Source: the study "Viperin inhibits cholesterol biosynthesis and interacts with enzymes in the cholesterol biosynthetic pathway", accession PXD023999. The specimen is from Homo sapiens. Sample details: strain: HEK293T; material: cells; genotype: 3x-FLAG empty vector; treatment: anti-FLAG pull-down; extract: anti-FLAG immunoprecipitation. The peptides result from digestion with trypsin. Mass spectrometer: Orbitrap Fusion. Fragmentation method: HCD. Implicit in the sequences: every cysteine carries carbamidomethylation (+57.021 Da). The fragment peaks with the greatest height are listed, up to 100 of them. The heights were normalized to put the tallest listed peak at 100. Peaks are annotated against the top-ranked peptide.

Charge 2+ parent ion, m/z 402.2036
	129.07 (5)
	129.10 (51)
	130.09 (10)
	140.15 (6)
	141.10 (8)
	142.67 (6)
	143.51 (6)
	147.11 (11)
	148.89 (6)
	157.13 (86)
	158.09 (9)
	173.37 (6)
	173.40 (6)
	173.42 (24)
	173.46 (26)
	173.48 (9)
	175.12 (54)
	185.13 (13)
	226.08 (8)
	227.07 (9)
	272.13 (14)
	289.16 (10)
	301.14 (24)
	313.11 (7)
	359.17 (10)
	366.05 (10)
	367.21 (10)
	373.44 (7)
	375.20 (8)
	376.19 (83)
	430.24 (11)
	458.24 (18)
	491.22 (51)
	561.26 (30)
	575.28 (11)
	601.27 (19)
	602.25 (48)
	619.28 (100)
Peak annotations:
175.12  y(1) +R
289.16  y(2) +N
376.19  y(3) +S
491.22  y(4) +D
619.28  y(5) +Q
185.13  b(2) +AL
158.09  y(1)-NH3
272.13  y(2)-NH3
359.17  y(3)-NH3
601.27  y(5)-H2O
602.25  y(5)-NH3
301.14  y(5)-H2O 2+
157.13  a(2)
Top candidate: ALQDSNR (99%)
Mods: none
Formula: C31H54N12O13
Explained intensity: 63%
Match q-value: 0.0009
Source protein: Stalled ribosome sensor GCN1 (GCN1, Q92616)
Position in protein: 2355-2361
Protein's organism: Homo sapiens
Residues the ladder does not order: A1-L2